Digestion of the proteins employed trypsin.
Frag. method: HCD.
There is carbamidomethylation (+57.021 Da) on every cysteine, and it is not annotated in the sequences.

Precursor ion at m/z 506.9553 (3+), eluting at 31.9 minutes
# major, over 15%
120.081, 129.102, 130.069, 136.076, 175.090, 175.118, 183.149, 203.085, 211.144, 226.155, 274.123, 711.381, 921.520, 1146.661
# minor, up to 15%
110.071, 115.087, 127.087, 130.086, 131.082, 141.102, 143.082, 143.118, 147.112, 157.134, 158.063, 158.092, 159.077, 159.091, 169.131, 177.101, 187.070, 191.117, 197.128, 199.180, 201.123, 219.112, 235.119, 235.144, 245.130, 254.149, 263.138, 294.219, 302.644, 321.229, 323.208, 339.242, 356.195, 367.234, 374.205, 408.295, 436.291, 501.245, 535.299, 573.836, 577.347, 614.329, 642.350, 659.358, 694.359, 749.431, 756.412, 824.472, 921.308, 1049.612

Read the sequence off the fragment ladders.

The precursor has m/z 506.9553 and charge 3+, which gives a neutral mass of 1517.844 Da.

The y ladder begins at 19.018 (water plus a proton) and is read from the C-terminus:
y1 175.118: +156.100 = R
y3 501.245: +326.127 = maybe Y + Y
y4 614.329: +113.084 = L/I
y5 711.381: +97.052 = P
y6 824.472: +113.091 = L/I
y7 921.520: +97.048 = P
y8 1049.612: +128.092 = K
y9 1146.661: +97.049 = P
Intact peptide (MH+) less the final y ion: 372.19 = a stretch of undetermined residues

The b series goes from the N-terminus, and its starting value is a proton (1.007):
b2 203.085: +202.078 = perhaps A + M, or D + S, or T + T (order unknown)
b3 274.123: +71.038 = A

b 274.123 plus y 1146.661 differs from the neutral mass plus two protons by 99.07 = V

From these steps alone: (202.078 Da)AVPKPLPL(326.127 Da)R. Read L as L or I.

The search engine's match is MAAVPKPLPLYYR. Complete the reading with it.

202.078: MA, 202.078 by calculation
326.127: YY, 326.127 by calculation
The peptide's calculated mass is 1517.843 Da.

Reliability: secure
Peak identities: 115.087 (int AA-CO), 136.076 (immonium Y), 143.082 (int AA), 158.092 (y1-NH3), 175.090 (a2), 175.118 (y1), 183.149 (int PL-CO), 197.128 (int VP), 203.085 (b2), 211.144 (int PL), 226.155 (int PK), 274.123 (b3), 323.208 (int PKP), 356.195 (y5++), 374.205 (int PLY), 436.291 (int PKPL), 501.245 (y3), 573.836 (y9++), 614.329 (y4), 694.359 (y5-NH3), 711.381 (y5), 824.472 (y6), 921.520 (y7), 1049.612 (y8), 1146.661 (y9)